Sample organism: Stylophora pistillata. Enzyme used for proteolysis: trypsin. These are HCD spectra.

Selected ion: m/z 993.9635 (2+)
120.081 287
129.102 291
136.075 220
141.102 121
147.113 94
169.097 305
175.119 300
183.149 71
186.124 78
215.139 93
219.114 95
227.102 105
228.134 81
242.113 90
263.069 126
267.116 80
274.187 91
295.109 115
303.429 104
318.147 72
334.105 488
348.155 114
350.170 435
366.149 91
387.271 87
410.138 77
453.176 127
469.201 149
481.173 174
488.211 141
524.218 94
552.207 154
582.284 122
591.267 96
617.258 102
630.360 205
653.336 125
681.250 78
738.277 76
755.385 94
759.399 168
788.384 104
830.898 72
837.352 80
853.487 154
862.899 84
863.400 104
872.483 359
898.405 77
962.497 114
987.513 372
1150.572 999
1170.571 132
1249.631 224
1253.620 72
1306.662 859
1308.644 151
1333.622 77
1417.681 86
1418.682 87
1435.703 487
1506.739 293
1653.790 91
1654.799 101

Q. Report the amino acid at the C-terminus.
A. Arginine (R)

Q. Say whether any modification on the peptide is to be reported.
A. Yes, the peptide carries oxidation on M3.

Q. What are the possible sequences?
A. ADM(ox)FAEGVYDLENEIVR (prob. 0.99)

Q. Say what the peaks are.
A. {"y9": 1150.572, "y11": 1306.662, "b3": 334.105, "y12": 1435.703, "y8": 987.513, "y7": 872.483, "y1": 175.119, "y13": 1506.739, "immonium F": 120.081, "y10": 1249.631, "immonium Y": 136.075, "y5": 630.360, "b4": 481.173, "y6": 759.399, "b5": 552.207, "b5-CH4SO": 488.211, "a4": 453.176, "internal DM(ox)": 263.069, "internal M(ox)F": 295.109, "internal FAE": 348.155, "b6-CH4SO": 617.258, "y14 isotope": 1654.799, "internal FA": 219.114, "a5": 524.218, "y2": 274.187, "internal M(ox)FA": 366.149, "y14": 1653.790, "y12-NH3": 1418.682, "y3": 387.271, "y12-H2O": 1417.681, "b8": 837.352, "internal M(ox)F-CO": 267.116, "b6": 681.250, "internal DM(ox)F": 410.138, "b7": 738.277}

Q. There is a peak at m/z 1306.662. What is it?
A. Assignment for m/z 1306.662: y11, i.e. the last 11 residues (GVYDLENEIVR), charge 1+.

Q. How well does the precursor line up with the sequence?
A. Calculated m/z 993.9593 implies an error of +4.2 ppm.

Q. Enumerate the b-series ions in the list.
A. b3, b4, b5, b6, b7 and b8.